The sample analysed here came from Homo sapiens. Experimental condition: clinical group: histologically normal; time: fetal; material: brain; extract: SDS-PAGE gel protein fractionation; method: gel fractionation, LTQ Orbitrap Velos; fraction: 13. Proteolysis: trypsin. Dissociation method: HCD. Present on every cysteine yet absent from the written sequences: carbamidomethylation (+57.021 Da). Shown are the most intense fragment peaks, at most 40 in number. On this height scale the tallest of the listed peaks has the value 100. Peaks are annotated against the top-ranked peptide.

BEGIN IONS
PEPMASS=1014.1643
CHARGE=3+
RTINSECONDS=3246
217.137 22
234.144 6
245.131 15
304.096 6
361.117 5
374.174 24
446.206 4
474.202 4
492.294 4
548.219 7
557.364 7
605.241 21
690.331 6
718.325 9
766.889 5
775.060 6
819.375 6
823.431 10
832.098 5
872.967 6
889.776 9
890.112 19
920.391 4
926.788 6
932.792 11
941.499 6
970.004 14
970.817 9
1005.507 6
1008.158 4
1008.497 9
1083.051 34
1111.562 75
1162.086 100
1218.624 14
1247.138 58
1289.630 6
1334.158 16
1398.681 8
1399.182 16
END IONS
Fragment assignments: 492.294: y4 | 1289.630: y11 | 766.889: y13++ | 823.431: y14++ | 872.967: y15++ | 941.499: y16++ | 970.004: y17++ | 1083.051: y19++ | 1111.562: y20++ | 1162.086: y21++ | 1218.624: y22++ | 1247.138: y23++ | 548.219: b4 | 605.241: b5 | 718.325: b6 | 819.375: b7 | 690.331: a6 | 1008.158: parent-H2O+++ | 1008.497: parent-NH3+++ | 374.174: int. LEM
Candidate sequences:
* [Carbamyl]-MLEMGITGPEGHVLSRPEELEAEAVFR (strong, 90%)
Chemical formula: C131H210N36O43S2; Share of listed intensity explained: 69%; Cleavages seen: 12 of 26; Source protein: Dihydropyrimidinase-related protein 3 (DPYSL3, Q14195); Organism: Homo sapiens; Neutral mass: 3039.471 Da